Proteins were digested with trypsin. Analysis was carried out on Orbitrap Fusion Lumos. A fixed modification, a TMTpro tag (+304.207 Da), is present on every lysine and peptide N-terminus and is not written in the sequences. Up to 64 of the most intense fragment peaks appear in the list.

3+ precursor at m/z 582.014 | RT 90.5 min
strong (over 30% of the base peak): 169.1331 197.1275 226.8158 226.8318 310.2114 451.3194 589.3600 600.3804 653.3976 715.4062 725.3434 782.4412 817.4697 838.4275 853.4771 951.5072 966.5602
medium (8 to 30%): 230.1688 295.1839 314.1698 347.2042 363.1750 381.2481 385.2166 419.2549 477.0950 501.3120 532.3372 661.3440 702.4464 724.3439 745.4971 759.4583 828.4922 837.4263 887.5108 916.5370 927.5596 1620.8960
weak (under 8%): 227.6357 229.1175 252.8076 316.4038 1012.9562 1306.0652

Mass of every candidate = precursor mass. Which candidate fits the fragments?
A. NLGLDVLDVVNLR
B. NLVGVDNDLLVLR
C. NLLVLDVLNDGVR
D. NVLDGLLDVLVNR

Final answer: A, NLGLDVLDVVNLR. b and y ions matched in the spectrum: 11 for A, 2 for B, 2 for C and 6 for D.

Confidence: 99%
Fragment matches: int(DVV) at 314.17 | y3-NH3+ at 385.22 | b1+ at 419.25 | y4+ at 501.31 | b2+ at 532.34 | b3+ at 589.36 | y5+ at 600.38 | b4+ at 702.45 | y6+ at 715.41 | b5+ at 817.47 | y7+ at 828.49 | b6+ at 916.54 | y8+ at 927.56